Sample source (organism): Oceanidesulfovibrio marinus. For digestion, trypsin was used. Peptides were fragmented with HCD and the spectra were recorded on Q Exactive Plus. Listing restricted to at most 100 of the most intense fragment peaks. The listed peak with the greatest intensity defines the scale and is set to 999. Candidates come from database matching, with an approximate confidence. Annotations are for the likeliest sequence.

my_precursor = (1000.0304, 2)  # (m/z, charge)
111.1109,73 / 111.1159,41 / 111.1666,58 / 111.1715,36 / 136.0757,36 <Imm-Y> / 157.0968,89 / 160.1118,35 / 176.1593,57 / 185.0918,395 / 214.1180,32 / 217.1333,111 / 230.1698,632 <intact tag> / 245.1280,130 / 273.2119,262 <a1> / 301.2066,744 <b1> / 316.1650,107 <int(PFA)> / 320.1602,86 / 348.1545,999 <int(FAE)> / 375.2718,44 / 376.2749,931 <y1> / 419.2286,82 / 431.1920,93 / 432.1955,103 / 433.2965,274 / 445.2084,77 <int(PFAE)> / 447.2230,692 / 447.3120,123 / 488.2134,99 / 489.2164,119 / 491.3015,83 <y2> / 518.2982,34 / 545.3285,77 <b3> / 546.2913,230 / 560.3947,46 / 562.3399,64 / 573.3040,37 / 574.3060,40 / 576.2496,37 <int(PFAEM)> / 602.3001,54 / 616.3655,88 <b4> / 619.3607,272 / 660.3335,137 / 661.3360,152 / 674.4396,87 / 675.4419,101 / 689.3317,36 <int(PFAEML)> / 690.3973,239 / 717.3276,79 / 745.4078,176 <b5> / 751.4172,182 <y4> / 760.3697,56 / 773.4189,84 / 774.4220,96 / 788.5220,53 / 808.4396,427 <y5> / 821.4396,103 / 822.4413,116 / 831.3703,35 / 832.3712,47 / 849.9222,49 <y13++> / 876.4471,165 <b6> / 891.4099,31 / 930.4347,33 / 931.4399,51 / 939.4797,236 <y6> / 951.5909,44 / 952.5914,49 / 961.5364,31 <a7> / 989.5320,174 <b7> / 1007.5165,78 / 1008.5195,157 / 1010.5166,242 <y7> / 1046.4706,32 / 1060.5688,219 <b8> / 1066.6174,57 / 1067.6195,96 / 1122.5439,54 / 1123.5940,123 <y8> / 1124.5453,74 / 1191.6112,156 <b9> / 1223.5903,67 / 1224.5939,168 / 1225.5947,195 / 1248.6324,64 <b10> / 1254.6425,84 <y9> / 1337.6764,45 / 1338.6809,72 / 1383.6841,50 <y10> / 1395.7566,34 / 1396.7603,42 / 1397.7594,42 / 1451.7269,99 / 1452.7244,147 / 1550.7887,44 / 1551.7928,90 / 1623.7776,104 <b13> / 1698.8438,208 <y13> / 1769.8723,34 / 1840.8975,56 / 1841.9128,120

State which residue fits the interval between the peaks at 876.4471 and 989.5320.
Gap: 113.0849 | Match: leucine or isoleucine (L/I) | Residue mass: 113.0841

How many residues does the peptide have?
Its length is 14 residues.

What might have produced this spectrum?
(tmt)-APFAEMLAMGPYDK(tmt) (prob. 99%)

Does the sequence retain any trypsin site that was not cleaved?
Zero.